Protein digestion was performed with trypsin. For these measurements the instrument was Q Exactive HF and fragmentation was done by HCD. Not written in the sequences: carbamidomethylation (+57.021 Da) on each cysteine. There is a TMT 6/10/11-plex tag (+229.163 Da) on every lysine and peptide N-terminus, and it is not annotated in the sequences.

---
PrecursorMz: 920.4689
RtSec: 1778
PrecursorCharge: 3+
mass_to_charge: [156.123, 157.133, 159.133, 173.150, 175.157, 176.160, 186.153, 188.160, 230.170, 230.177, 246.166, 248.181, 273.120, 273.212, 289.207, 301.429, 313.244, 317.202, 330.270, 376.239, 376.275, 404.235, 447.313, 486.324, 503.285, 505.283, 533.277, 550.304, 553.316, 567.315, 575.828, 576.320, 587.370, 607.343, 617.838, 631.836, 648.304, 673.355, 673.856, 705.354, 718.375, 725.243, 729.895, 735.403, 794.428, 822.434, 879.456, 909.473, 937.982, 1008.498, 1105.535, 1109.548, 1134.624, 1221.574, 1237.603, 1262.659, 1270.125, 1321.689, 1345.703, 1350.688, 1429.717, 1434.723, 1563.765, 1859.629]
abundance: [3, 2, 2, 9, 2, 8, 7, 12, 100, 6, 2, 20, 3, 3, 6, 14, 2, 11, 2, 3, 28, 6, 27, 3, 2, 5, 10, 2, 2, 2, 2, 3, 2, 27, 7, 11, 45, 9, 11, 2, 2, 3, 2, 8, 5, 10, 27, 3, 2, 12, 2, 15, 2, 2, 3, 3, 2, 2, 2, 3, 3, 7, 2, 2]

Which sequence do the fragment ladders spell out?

Precursor neutral mass is 2758.385 Da (m/z 920.4689, charge state 3+).

Take water plus a proton (19.018) as the start and read the y series from the C-terminus:
y1 376.275: +357.257 = K(+229.16)
y2 447.313: +71.038 = A
y3 607.343: +160.030 = C(+57.02)
y4 735.403: +128.060 = Q
y5 822.434: +87.031 = S
y6 879.456: +57.022 = G
y7 1008.498: +129.042 = E
y8 1109.548: +101.050 = T
y9 1237.603: +128.055 = Q
y10 1350.688: +113.085 = L/I
From the last y ion to the intact peptide (MH+): 1408.70 = residues left unassigned

b series, N-terminal end first, starting from the mass of a proton (1.007):
b1 317.202: +316.195 = S with the terminal +229.16
b2 404.235: +87.033 = S
b3 533.277: +129.042 = E
b4 648.304: +115.027 = D
b(n) 1262.659: +614.355 = residues left unassigned

Joining the ladders at b 1262.659 and y 1350.688: 147.05 = M(+15.99)

Putting the steps together: SSED<614.355>M[Oxidation]LQTEGSQCAK. This is not a full sequence. L is written for L/I.

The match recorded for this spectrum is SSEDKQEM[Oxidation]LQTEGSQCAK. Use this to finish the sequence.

K[TMT6plex]QE accounts for the 614.355 gap (calc. 614.359).
Calculated mass 2758.372 Da; observed 2758.385 Da.

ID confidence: confident, 99%
Peaks accounted for:
- 230.170: tag ion
- 273.120: internal GSQ
- 289.207: a1
- 317.202: b1
- 376.239: a2
- 376.275: y1
- 404.235: b2
- 447.313: y2
- 486.324: internal KQ
- 503.285: b5 2+
- 505.283: a3
- 533.277: b3
- 567.315: b6 2+
- 607.343: y3
- 631.836: b7 2+
- 648.304: b4
- 705.354: b8 2+
- 718.375: y4-NH3
- 735.403: y4
- 822.434: y5
- 879.456: y6
- 1008.498: y7
- 1105.535: y15-NH3 2+
- 1109.548: y8
- 1237.603: y9
- 1262.659: b7
- 1345.703: b8-CH4SO
- 1350.688: y10